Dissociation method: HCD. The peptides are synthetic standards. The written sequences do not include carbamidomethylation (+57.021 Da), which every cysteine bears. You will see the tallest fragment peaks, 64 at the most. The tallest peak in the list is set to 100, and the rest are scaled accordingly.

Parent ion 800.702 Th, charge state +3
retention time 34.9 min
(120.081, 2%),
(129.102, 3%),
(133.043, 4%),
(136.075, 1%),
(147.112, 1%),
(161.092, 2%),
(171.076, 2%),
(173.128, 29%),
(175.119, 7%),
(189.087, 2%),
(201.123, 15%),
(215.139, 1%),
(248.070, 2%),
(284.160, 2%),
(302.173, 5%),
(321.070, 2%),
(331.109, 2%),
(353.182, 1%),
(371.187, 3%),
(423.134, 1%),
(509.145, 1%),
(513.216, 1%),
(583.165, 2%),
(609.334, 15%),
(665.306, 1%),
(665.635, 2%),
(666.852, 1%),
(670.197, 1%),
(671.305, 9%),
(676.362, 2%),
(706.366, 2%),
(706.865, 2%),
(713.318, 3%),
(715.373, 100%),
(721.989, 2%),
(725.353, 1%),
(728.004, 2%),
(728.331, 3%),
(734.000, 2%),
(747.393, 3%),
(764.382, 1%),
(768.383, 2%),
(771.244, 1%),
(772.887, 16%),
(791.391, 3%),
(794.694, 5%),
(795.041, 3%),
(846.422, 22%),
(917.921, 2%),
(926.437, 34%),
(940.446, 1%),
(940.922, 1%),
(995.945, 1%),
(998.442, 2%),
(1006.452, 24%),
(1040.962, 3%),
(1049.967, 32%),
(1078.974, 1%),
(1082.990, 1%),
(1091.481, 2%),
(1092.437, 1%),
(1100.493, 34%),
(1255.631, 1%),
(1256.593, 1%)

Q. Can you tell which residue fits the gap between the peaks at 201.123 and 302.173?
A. The match is threonine (T): gap 101.050, residue mass 101.048.

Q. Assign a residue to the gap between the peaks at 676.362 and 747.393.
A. Gap of 71.031 observed, consistent with residue mass 71.037 for alanine (A).

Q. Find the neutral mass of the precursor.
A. It is 2399.084 Da, since (m/z − 1.00728) × 3 gives that value.

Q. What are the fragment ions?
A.
* 715.373 = y13(2+)
* 1100.493 = y19(2+)
* 926.437 = y16(2+)
* 1049.967 = y18(2+)
* 173.128 = a2
* 1006.452 = y17(2+)
* 846.422 = y15(2+)
* 772.887 = y14(2+)
* 609.334 = y11(2+)
* 201.123 = b2
* 175.119 = y1
* 302.173 = b3
* 794.694 = parent-H2O(3+)
* 133.043 = imm(C(cam))
* 1040.962 = y18-H2O(2+)
* 747.393 = y7
* 734.000 = y19(3+)
* 1091.481 = y19-H2O(2+)
* 706.865 = y13-NH3(2+)
* 284.160 = b3-H2O
* 120.081 = imm(F)
* 917.921 = y16-NH3(2+)
* 248.070 = SC internal
* 321.070 = CC internal
* 171.076 = TS-H2O internal
* 189.087 = TS internal
* 583.165 = CCFD internal
* 161.092 = TS-CO internal
* 706.366 = y13-H2O(2+)
* 676.362 = y6
* 215.139 = IT internal
* 509.145 = TSCC internal
* 666.852 = y12(2+)
* 423.134 = CFD internal

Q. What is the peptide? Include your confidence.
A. SITSCCFDPDSQRVASVSLDR (prob. 0.99)